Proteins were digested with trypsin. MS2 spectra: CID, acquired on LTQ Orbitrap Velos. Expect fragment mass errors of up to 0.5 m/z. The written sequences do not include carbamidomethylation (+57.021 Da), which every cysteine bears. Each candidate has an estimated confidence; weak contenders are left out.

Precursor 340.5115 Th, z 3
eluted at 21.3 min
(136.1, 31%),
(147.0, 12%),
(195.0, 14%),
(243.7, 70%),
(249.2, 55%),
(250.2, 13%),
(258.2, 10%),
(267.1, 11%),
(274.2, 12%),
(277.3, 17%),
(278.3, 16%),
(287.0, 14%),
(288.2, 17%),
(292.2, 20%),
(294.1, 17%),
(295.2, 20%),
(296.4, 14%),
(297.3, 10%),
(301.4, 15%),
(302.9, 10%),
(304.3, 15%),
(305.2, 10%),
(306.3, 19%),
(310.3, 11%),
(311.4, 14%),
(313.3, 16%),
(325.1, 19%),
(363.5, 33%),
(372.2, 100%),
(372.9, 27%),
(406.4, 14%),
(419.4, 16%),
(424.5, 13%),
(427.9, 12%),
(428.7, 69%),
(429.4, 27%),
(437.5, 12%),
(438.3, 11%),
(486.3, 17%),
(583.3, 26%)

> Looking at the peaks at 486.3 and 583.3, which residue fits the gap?
The separation is 97.0, consistent with proline (P) at residue mass 97.1.

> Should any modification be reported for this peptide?
Yes. Present: a heavy SILAC label on R8.

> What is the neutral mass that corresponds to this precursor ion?
Multiplying (m/z − 1.00728) by 3 gives a neutral mass of 1018.513 Da.

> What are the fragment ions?
- 486.3: y4
- 243.7: y4^2
- 583.3: y5 +P
- 292.2: y5^2
- 428.7: y7^2 +IC
- 277.3: b2 +YI
- 249.2: a2
- 136.1: Y immonium

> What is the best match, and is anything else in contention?
YICPHAPR[Label:13C(6)], 99%